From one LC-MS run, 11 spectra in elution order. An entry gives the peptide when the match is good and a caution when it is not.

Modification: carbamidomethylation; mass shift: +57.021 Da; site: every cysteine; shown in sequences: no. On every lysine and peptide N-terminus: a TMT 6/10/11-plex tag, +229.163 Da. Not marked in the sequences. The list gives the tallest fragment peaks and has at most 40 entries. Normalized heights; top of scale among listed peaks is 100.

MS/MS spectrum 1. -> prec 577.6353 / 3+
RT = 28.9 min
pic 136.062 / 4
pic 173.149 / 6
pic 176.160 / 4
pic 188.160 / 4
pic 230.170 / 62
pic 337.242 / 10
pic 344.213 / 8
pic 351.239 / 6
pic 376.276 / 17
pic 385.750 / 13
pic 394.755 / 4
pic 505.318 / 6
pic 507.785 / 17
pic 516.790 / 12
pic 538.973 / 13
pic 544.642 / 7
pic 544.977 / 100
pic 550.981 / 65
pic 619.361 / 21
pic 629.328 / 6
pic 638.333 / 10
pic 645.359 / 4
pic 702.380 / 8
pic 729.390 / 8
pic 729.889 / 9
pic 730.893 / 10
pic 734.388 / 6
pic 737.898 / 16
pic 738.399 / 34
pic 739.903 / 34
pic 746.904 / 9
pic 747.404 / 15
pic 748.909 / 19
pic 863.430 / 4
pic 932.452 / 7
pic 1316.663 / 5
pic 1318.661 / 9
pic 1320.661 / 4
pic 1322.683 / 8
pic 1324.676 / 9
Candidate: NKS[+79.9663]EDNEK - confident
Error: -0.9 ppm | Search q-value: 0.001 | Species: Plasmodium falciparum | Stretches of unproven order: none
Assignments: whole tag 230.170, b1 344.213, b2^2+ 351.239, y1 376.276, b3-H3PO4^2+ 385.750, y2 505.318, b5-H3PO4^2+ 507.785, precursor-H3PO4^3+ 544.977, y3 619.361, b7-H3PO4^2+ 629.328, y7-H3PO4^2+ 645.359, y4 734.388, y5 863.430, y6-H3PO4 932.452

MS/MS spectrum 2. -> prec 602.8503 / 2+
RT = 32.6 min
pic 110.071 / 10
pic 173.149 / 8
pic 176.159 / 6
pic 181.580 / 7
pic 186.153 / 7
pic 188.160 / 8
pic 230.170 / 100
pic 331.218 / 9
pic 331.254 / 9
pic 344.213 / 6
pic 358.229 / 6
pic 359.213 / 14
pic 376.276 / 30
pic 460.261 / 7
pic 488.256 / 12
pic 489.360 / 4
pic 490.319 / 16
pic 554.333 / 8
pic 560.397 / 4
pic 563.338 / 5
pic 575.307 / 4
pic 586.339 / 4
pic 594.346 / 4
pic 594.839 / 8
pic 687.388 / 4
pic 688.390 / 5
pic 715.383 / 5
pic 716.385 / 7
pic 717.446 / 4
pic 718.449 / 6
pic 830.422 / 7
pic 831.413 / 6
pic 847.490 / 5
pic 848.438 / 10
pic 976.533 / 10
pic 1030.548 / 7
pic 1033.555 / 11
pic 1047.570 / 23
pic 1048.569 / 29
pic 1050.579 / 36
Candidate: GAIDNEK - possible; or GAIDENK - unlikely
Two adjacent residues could be the other way round.
Assignments under the best match: whole tag 230.170, b2 358.229, y1 376.276, b4 586.339, precursor-NH3^2+ 594.346, y4-H2O 716.385

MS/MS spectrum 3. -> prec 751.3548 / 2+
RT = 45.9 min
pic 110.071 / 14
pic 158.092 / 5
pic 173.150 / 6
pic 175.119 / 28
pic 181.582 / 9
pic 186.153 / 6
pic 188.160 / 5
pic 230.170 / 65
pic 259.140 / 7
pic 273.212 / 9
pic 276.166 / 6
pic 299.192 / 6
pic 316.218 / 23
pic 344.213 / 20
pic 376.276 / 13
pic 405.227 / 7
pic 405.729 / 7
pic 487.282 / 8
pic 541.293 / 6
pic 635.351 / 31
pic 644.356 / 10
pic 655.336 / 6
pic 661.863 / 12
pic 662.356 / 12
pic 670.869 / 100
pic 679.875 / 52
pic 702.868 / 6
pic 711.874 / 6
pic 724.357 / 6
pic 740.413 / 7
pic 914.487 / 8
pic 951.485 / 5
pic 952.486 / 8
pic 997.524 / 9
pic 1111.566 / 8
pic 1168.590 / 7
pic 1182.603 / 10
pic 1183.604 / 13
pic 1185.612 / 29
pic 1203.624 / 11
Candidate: NM[+15.9949]NNS[+79.9663]LNLTR - probable
Error: -0.6 ppm | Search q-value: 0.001 | Species: Plasmodium falciparum | Stretches of unproven order: M2-L8
Assignments: y1-NH3 158.092, y1 175.119, whole tag 230.170, y2-NH3 259.140, y2 276.166, a1 316.218, b1 344.213, b3-CH4SO 541.293, b4-CH4SO 655.336

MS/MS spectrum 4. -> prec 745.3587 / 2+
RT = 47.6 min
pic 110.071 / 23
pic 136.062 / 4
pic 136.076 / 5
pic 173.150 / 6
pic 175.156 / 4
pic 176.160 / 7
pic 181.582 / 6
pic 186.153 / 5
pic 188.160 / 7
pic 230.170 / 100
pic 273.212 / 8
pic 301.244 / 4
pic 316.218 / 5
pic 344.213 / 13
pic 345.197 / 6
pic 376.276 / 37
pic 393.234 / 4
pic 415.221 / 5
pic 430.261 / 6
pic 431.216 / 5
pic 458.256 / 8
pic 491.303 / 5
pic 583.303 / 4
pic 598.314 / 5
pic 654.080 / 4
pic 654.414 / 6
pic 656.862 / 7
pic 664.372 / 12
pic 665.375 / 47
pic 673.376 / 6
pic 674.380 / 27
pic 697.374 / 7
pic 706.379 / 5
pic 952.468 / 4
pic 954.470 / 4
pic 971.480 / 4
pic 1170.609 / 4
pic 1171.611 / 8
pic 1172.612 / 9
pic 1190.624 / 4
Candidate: NNAS[+79.9663]GM[+15.9949]VDK - confident
Error: -1.4 ppm | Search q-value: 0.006 | Species: Plasmodium falciparum | Stretches of unproven order: A3-V7
Assignments: whole tag 230.170, a1 316.218, b1 344.213, y1 376.276, a2 430.261, b2 458.256, y2 491.303, b4-H3PO4 598.314

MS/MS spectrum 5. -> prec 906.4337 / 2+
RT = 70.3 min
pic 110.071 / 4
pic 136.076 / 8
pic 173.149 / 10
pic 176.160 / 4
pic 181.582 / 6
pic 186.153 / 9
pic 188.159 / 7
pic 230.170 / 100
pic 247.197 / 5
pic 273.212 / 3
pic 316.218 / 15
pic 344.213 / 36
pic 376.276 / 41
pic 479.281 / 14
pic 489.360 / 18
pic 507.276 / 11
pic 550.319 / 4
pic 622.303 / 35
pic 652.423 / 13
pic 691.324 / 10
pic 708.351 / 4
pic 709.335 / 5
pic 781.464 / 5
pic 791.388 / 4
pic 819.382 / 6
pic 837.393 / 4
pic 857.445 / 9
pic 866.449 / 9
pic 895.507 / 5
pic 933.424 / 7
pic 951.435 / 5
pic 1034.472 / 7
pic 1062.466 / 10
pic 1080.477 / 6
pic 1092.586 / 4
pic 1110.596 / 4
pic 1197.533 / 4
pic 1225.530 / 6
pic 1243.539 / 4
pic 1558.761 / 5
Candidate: NYDS[+79.9663]QNEYLK - confident
Error: -0.9 ppm | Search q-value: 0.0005 | Species: Plasmodium falciparum | Stretches of unproven order: S4-Q5
Assignments: immonium Y 136.076, whole tag 230.170, a1 316.218, b1 344.213, y1 376.276, a2 479.281, y2 489.360, b2 507.276, b3 622.303, y3 652.423, b4-H3PO4 691.324, y4 781.464, b5-H3PO4 819.382, precursor-H3PO4^2+ 857.445, y5 895.507, b6-H3PO4 933.424, b7-H3PO4 1062.466, y7-H3PO4 1092.586, b8-H3PO4 1225.530

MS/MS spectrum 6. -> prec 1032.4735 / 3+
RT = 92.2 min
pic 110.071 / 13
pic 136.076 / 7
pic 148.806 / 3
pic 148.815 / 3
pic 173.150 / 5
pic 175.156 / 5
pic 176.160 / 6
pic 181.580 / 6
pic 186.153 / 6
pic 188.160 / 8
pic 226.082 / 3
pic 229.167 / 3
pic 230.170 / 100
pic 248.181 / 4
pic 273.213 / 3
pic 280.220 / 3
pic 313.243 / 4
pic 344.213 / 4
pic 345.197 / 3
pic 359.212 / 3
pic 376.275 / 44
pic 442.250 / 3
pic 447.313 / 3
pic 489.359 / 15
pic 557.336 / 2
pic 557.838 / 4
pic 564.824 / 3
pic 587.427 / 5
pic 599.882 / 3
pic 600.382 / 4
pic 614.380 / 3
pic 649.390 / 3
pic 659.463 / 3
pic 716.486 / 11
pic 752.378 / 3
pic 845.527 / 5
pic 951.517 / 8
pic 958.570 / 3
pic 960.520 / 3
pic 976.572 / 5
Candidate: KSS[+79.9663]TNM[+15.9949]S[+79.9663]YDDNQNMEGGLLK - unlikely; or KS[+79.9663]STNM[+15.9949]S[+79.9663]YDDNQNMEGGLLK - unlikely; or KSST[+79.9663]NM[+15.9949]S[+79.9663]YDDNQNMEGGLLK - unlikely; or KSS[+79.9663]TNM[+15.9949]SY[+79.9663]DDNQNMEGGLLK - unlikely
The site of the modification is ambiguous.
Assignments under the best match: immonium Y 136.076, whole tag 230.170, y1 376.275, y2 489.359, b1 587.427, y4 659.463, y5 716.486, y6 845.527, b5-H3PO4 958.570, y7 976.572

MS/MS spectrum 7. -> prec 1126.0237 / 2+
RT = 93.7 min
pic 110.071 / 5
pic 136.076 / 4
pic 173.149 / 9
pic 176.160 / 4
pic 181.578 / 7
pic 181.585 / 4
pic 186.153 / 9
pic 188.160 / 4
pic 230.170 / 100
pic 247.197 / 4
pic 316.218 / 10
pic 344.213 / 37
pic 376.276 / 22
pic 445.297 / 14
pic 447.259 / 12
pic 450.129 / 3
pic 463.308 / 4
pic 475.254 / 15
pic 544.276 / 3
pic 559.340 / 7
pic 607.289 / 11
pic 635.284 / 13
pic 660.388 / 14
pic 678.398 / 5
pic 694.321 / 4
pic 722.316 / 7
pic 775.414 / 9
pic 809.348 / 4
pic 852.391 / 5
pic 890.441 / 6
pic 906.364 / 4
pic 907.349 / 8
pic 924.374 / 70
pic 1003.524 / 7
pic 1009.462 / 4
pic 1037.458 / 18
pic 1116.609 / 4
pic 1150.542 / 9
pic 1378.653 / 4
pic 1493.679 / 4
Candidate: NMCSSDIILDDTNS[+79.9663]K - probable; or NMCSSDIILDDT[+79.9663]NSK - unlikely
The site of the modification is ambiguous.
Error: +0.6 ppm | Species: Plasmodium falciparum | Stretches of unproven order: L9-D10, T12-S14
Assignments under the best match: whole tag 230.170, a1 316.218, b1 344.213, y1 376.276, y2-H3PO4 445.297, a2 447.259, CSSD internal 450.129, b2 475.254, y3-H3PO4 559.340, a3 607.289, b3 635.284, y4-H3PO4 660.388, a4 694.321, b4 722.316, y5-H3PO4 775.414, b5 809.348, y6-H3PO4 890.441, b6-H2O 906.364, b6-NH3 907.349, b6 924.374, y7-H3PO4 1003.524, a7 1009.462, b7 1037.458, y8-H3PO4 1116.609, b8 1150.542, b10 1378.653, b11 1493.679

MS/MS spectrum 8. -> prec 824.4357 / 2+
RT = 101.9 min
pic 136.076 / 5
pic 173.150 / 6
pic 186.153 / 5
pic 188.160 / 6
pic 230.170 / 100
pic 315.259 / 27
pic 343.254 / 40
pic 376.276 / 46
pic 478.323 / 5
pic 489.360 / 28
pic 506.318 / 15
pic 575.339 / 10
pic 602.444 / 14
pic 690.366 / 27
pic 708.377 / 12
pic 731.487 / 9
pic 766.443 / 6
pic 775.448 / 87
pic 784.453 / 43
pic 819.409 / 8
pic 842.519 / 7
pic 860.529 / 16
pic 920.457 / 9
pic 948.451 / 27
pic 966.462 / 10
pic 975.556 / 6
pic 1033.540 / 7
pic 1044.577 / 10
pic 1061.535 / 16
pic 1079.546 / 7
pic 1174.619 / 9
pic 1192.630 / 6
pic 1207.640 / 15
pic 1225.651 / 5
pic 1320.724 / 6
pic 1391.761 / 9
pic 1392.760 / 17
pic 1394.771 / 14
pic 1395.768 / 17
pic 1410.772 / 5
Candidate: LYS[+79.9663]DEEIIK - confident
Error: -0.3 ppm | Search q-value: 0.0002 | Species: Plasmodium falciparum | Stretches of unproven order: none
Assignments: immonium Y 136.076, whole tag 230.170, a1 315.259, b1 343.254, y1 376.276, a2 478.323, y2 489.360, b2 506.318, b3-H3PO4 575.339, y3 602.444, b4-H3PO4 690.366, y4 731.487, precursor-H3PO4^2+ 775.448, b5-H3PO4 819.409, y5-H2O 842.519, y5 860.529, b6-H3PO4 948.451, y6 975.556, y7-H3PO4 1044.577, b7-H3PO4 1061.535, b8-H3PO4 1174.619, y8-H3PO4 1207.640

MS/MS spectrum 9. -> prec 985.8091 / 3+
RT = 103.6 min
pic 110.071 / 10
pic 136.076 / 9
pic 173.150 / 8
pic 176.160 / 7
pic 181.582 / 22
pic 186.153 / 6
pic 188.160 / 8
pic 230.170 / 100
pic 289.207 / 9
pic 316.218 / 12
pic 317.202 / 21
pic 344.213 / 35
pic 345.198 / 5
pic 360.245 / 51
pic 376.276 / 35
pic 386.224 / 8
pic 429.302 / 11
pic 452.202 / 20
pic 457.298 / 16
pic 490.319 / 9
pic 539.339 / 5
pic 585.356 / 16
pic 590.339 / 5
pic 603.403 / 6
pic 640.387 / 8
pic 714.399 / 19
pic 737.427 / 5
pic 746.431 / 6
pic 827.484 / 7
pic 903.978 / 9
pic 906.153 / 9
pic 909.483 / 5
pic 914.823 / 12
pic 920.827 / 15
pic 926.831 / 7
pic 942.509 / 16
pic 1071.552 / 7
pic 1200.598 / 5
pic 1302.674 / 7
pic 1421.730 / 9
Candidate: NIQEIDEES[+79.9663]PLTS[+79.9663]NSLRTYK - unlikely; or NIQEIDEES[+79.9663]PLTSNS[+79.9663]LRTYK - unlikely; or NIQEIDEESPLT[+79.9663]S[+79.9663]NSLRTYK - unlikely; or NIQEIDEESPLT[+79.9663]SNS[+79.9663]LRTYK - unlikely
The site of the modification is ambiguous.
Species: Plasmodium falciparum
Assignments under the best match: immonium Y 136.076, whole tag 230.170, a1 316.218, b1 344.213, y1 376.276, a2 429.302, b2 457.298, y2 539.339, b3 585.356, y8-H3PO4^2+ 590.339, y3 640.387, b4 714.399, b5 827.484, b6 942.509, b7 1071.552, b8 1200.598

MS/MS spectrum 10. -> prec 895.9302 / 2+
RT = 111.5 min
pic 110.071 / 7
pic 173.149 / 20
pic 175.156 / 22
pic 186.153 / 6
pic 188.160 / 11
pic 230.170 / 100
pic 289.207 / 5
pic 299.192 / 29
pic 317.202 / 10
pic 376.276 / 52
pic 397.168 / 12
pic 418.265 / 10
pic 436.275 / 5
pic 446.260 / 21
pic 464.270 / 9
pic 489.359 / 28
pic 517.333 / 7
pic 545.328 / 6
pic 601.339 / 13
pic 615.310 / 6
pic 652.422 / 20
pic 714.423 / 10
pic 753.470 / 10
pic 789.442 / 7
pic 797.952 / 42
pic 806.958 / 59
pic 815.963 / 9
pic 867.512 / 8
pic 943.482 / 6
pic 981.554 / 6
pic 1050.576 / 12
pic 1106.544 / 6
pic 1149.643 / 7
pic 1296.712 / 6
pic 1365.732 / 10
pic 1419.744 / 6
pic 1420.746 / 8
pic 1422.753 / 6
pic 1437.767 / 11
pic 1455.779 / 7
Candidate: S[+79.9663]FVS[+79.9663]NNTYLK - confident
Error: -0.0 ppm | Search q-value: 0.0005 | Species: Plasmodium falciparum | Stretches of unproven order: F2-S4
Assignments: whole tag 230.170, y1 376.276, b1 397.168, b2-H3PO4 446.260, y2 489.359, b3-H3PO4 545.328, a3 615.310, y3 652.422, y4 753.470, y5 867.512, y6 981.554, y7-H3PO4 1050.576, y8-H3PO4 1149.643, y9-H3PO4 1296.712

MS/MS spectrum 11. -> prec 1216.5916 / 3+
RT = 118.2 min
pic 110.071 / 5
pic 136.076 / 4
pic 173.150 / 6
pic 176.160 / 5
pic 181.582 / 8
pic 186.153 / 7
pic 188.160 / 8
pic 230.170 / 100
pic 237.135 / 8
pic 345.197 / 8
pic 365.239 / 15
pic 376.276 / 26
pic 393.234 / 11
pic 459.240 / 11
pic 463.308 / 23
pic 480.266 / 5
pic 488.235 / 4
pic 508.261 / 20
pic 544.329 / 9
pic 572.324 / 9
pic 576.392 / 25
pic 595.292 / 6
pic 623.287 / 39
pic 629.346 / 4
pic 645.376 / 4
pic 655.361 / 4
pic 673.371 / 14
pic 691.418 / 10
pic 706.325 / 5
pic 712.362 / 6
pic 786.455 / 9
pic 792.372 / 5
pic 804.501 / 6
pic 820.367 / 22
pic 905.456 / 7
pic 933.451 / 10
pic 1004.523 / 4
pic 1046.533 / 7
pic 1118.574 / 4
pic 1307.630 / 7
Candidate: YDDM[+15.9949]NILAQGEEPRITEDNNS[+79.9663]LLDISK - possible; or YDDM[+15.9949]NILAQGEEPRIT[+79.9663]EDNNSLLDISK - unlikely
The site of the modification is ambiguous.
Species: Plasmodium falciparum
Assignments under the best match: immonium Y 136.076, whole tag 230.170, a1 365.239, y1 376.276, b1 393.234, y2 463.308, a2 480.266, b2 508.261, y3 576.392, a3 595.292, b3 623.287, y4 691.418, b4-CH4SO 706.325, PRITED internal 712.362, y5 804.501, b5-CH4SO 820.367, b6-CH4SO 933.451, b7-CH4SO 1046.533

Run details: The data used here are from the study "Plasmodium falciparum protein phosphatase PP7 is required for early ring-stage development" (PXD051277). organism=Plasmodium falciparum 3D7. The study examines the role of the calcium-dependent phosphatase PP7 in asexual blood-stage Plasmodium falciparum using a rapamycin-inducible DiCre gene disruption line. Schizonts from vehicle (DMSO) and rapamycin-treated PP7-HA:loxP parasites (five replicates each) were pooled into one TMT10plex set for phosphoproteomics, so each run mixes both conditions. Experimental condition: strain: 3D7 DiCre PP7-HA:loxP; material: schizonts (saponin-lysed parasite pellet); medium: RPMI 1640 with Albumax II in human erythrocytes; extract: SMOAC phosphopeptide enrichment, basic reversed-phase fractionation; tmt channels: vehicle (DMSO) vs rapamycin-induced PP7 disruption, 5 each; fraction: fraction 4. Digestion: trypsin. Instrument: Orbitrap Eclipse; fragmentation: HCD.